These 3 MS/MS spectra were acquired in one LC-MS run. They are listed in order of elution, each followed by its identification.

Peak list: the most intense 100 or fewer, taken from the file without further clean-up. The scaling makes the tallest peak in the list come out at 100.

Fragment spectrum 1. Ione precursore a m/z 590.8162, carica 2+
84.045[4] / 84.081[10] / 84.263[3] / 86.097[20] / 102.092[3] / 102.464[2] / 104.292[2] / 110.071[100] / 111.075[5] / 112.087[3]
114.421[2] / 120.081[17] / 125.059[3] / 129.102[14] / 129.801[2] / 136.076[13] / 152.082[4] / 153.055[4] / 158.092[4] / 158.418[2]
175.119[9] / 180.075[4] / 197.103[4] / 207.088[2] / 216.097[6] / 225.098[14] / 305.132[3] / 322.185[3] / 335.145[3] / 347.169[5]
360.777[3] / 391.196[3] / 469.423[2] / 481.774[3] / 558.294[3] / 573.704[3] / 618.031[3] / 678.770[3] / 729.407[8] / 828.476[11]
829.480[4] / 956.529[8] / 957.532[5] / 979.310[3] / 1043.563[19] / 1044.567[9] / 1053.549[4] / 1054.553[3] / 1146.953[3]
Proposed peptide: HSQVFLFFR
Probability: 99%
Intensity explained: 70%
Marked peaks: Imm-Q-NH3 (84.045) | Imm-L/I (86.097) | Imm-H (110.071) | Imm-H iso1 (111.075) | Imm-R-NH3 (112.087) | Imm-F (120.081) | y1-NH3 (158.092) | y1 (175.119) | a2 (197.103) | b2-H2O (207.088) | internal SQ (216.097) | b2 (225.098) | y2 (322.185) | b3-H2O (335.145) | y5 (729.407) | y6 (828.476) | y6 iso1 (829.480) | y7 (956.529) | y7 iso1 (957.532) | y8 (1043.563) | y8 iso1 (1044.567)

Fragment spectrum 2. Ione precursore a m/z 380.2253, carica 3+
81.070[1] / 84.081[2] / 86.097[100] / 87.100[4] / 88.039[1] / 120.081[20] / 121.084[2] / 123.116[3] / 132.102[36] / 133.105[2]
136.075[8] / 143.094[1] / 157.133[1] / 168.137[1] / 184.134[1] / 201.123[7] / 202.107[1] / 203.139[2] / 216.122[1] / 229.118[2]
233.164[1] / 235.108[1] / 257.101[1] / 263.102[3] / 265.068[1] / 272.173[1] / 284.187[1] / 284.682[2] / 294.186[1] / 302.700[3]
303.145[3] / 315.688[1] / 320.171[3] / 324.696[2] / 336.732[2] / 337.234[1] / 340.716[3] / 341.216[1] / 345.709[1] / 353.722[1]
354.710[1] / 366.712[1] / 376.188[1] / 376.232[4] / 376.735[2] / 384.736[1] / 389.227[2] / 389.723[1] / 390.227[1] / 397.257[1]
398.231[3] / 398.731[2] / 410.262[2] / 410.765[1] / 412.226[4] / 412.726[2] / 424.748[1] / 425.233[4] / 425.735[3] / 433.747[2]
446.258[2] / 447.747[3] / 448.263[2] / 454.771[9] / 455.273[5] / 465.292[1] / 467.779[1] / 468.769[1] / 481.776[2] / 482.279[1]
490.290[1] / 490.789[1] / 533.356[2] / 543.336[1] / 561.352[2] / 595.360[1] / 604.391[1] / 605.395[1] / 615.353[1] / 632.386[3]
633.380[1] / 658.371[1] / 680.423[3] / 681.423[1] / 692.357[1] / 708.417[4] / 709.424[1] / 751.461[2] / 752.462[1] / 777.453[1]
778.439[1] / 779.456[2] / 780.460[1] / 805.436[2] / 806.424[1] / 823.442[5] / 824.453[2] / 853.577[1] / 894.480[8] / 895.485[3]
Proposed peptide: YRKLFDLAL
Probability: 99%
Intensity explained: 66%
Marked peaks: Imm-K-NH3 (84.081) | Imm-L/I (86.097) | Imm-L/I iso1 (87.100) | Imm-D (88.039) | Imm-F (120.081) | Imm-F iso1 (121.084) | y1 (132.102) | y1 iso1 (133.105) | Imm-Y (136.075) | internal DL-CO (201.123) | y2 (203.139) | b3-NH3²⁺ (216.122) | internal DL (229.118) | internal FD-CO (235.108) | internal FD (263.102) | b4-H2O²⁺ (272.173) | b2-NH3 (303.145) | b2 (320.171) | b5-H2O²⁺ (345.709) | b5²⁺ (354.710) | internal LFD (376.188) | b6²⁺ (412.226) | b6²⁺ iso1 (412.726) | b3 (448.263) | b7²⁺ (468.769) | a4 (533.356) | b4-H2O (543.336) | b4 (561.352) | a5 (680.423) | a5 iso1 (681.423) | b5 (708.417) | b5 iso1 (709.424) | b6-H2O (805.436) | b6-NH3 (806.424) | b6 (823.442)

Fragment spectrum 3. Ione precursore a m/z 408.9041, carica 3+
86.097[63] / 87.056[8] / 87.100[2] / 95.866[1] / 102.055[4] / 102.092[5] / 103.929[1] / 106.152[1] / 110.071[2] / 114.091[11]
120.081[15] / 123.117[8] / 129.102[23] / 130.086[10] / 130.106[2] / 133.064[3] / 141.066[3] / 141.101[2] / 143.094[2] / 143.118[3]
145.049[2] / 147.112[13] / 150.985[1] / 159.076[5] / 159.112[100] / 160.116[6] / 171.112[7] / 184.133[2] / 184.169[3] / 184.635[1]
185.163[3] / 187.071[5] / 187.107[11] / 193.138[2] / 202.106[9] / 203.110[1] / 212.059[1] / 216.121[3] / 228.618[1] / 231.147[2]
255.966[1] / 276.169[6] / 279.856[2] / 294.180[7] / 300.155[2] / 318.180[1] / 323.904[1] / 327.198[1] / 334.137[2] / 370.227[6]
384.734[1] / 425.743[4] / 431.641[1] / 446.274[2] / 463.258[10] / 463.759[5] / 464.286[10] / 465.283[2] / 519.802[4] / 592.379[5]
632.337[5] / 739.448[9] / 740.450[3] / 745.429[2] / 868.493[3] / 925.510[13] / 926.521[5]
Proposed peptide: SVIGEFKGLFK
Probability: 99%
Intensity explained: 80%
Marked peaks: Imm-L/I (86.097) | Imm-L/I iso1 (87.100) | Imm-E (102.055) | Imm-F (120.081) | y1-H2O (129.102) | y1-NH3 (130.086) | y1-H2O iso1 (130.106) | internal IG-CO (143.118) | y1 (147.112) | internal GE-CO (159.076) | a2 (159.112) | a2 iso1 (160.116) | internal IG (171.112) | internal GE (187.071) | b2 (187.107) | y2-H2O (276.169) | y2 (294.180) | internal IGE (300.155) | internal GLF (318.180) | internal GEF (334.137) | y6²⁺ (370.227) | y7-H2O²⁺ (425.743) | y4-H2O (446.274) | y8²⁺ (463.258) | y8²⁺ iso1 (463.759) | y4 (464.286) | y9²⁺ (519.802) | y5 (592.379) | y6 (739.448) | y6 iso1 (740.450) | y7 (868.493) | y8 (925.510) | y8 iso1 (926.521)

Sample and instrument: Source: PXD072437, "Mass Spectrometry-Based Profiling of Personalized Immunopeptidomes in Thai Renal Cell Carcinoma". Organism: Homo sapiens. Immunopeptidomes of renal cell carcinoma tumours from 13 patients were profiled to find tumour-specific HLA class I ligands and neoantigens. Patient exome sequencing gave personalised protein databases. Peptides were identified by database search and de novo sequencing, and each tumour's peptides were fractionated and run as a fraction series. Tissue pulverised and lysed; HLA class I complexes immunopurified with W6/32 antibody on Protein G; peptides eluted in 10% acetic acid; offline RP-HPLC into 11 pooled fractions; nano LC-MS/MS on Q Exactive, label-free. Conditions of this sample: material: kidney tumour tissue; clinical group: renal cell carcinoma; extract: HLA class I immunopeptides (W6/32 immunoprecipitation); fraction: 8. Digestion: none; peptides measured without protease treatment. Analysis was carried out on Q Exactive HF.